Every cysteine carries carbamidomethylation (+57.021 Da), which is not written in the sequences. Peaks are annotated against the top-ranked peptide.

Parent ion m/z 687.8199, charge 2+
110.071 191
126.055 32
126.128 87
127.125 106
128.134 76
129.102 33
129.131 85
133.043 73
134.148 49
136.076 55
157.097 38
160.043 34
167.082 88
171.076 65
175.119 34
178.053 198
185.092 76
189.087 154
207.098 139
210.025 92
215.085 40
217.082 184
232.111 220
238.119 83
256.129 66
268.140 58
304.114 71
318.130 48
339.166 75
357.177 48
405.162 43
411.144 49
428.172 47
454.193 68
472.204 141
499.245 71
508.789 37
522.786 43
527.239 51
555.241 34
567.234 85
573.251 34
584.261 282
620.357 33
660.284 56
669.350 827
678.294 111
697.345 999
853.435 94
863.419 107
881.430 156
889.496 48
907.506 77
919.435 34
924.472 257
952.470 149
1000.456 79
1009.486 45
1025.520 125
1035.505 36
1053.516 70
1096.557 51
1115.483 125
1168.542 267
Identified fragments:
697.35 b6
669.35 a6
584.26 b5
1168.54 b11
924.47 a9
881.43 b8
189.09 y2-H2O
952.47 b9
472.20 PSATD internal
207.10 y2
1025.52 a10
678.29 y7
863.42 b8-H2O
853.44 a8
567.23 b5-NH3
238.12 PSA-H2O internal
133.04 C(cam) immonium
499.25 a4
304.11 y3-H2O
1053.52 b10
256.13 PSA internal
268.14 b2
660.28 y7-H2O
527.24 b4
411.14 b3-NH3
318.13 TDT internal
357.18 PSAT internal
428.17 b3
405.16 y4-H2O
1035.51 b10-H2O
573.25 PSATDT internal
Candidate: [-17.0265]-QRCVGLPSATDTS (99%)
PTMs: cyclisation to pyroglutamate on the N-terminus; Calculated mass: 1373.6245 Da; Error: +0.5 ppm; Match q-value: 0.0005; Taxon: Mus musculus

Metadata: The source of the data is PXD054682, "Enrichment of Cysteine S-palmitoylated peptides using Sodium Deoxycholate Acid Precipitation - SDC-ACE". Species in the dataset: Acyrthosiphon pisum and Mus musculus. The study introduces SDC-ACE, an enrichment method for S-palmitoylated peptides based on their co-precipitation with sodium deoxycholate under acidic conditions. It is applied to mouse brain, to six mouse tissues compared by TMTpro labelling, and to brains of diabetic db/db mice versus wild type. Sample details: material: tissue membrane protein fraction (pooled TMT mix of six tissues); tmt channels: kidney, heart, brain, liver, brown adipose tissue, white adipose tissue (2 replicates each), tissue mixture; extract: SDC-ACE enriched de-palmitoylated peptides; method: TMTpro labelling, high pH RP fractionation, Orbitrap Exploris 480, HCD; fraction: high pH fraction 03. The digestion used trypsin. Fragmentation mode: HCD.